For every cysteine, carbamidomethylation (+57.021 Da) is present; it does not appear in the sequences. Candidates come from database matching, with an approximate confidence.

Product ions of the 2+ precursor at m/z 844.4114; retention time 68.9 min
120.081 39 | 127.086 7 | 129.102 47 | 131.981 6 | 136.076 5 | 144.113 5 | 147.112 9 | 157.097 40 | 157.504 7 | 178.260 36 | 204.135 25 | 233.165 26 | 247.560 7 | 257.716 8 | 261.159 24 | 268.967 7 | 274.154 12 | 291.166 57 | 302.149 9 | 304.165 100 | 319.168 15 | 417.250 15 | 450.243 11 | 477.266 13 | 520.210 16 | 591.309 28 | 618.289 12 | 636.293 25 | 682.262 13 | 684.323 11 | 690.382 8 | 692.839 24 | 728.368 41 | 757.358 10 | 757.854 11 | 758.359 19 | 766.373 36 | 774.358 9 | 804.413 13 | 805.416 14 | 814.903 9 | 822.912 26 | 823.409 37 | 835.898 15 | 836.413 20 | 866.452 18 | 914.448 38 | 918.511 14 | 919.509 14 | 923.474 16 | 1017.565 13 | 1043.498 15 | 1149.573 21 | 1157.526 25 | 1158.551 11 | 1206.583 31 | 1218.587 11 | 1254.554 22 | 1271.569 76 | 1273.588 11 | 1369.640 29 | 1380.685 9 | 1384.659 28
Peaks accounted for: [(120.081, "immonium F"), (129.102, "a1"), (147.112, "y1"), (157.097, "b1"), (204.135, "y2"), (233.165, "FI-CO internal"), (261.159, "FI internal"), (291.166, "y3"), (304.165, "b2"), (417.250, "b3"), (477.266, "y5"), (591.309, "y6"), (636.293, "y11^2+"), (684.323, "y12-NH3^2+"), (692.839, "y12^2+"), (728.368, "y7"), (757.358, "b6-NH3"), (757.854, "y13-NH3^2+"), (758.359, "y13-NH3^2+ 13C"), (766.373, "y13^2+"), (835.898, "p-NH3^2+"), (914.448, "y8"), (1043.498, "y9"), (1157.526, "y10"), (1254.554, "y11-NH3"), (1271.569, "y11"), (1384.659, "y12")]
Possible sequences: {"(+43.01)-IFINNEWHNSVSGK": "85%"}
PTMs: carbamylation on the N-terminus
Molecular formula: C75H110N22O23
Monoisotopic mass: 1686.8114 Da
Precursor error: -1.9 ppm
Share of listed intensity explained: 62%
Backbone bonds with an ion: 12 of 13
Protein: Aldehyde dehydrogenase 1A1 (Aldh1a1, P24549)
Neutral mass: 1686.808 Da

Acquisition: The biological material was derived from Mus musculus. Conditions of this sample: material: liver; time: adult; extract: 80S ribosome (monosome) proteins. The proteins had been digested by trypsin. Acquisition: HCD on Orbitrap Fusion Lumos.